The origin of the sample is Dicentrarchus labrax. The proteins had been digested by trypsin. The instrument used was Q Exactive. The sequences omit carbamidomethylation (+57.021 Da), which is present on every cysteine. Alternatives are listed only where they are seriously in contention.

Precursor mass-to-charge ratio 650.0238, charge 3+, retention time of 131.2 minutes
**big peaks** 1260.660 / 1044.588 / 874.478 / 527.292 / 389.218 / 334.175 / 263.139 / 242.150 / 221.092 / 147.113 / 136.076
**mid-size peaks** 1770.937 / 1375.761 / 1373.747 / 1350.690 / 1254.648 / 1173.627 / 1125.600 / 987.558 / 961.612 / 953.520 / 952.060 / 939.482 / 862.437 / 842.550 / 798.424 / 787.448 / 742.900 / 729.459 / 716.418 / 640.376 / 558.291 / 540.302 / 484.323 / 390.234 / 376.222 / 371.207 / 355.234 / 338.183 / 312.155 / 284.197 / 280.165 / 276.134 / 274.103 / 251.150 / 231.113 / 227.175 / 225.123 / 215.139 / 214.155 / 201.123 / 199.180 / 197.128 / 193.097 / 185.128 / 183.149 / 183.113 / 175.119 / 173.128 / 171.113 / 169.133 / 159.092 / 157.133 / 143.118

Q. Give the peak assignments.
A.
136.08: imm(Y)
143.12: GL-CO internal
147.11: y1
171.11: GL internal
173.13: IS-CO internal
183.11: IS-H2O internal
193.10: a2
199.18: LL-CO internal
201.12: IS internal
214.16: LQ-CO internal
221.09: b2
227.18: LL internal
242.15: LQ internal
251.15: LH internal
274.10: SEG internal
284.20: GLL internal
334.18: b3
338.18: LHS internal
355.23: LLQ internal
390.23: y4
527.29: y5
558.29: b5-NH3
640.38: y6
742.90: y14-NH3++
787.45: y7
874.48: y8
987.56: y9
1044.59: y10
1173.63: y11
1260.66: y12
1373.75: y13

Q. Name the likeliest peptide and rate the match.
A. YGLLQISEGLSFLHSGVK
Est. probability: 99%
Competing matches: -

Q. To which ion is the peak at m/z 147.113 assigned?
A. You are looking at y1 at m/z 147.113, which corresponds to the last residue (K), charge 1+.

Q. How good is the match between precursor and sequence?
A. m/z calculated: 650.0228. Resulting error: +1.5 ppm.

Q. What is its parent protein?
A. SCY1 like pseudokinase 2 (scyl2, A0A8P4KAL4), residues 156 to 173.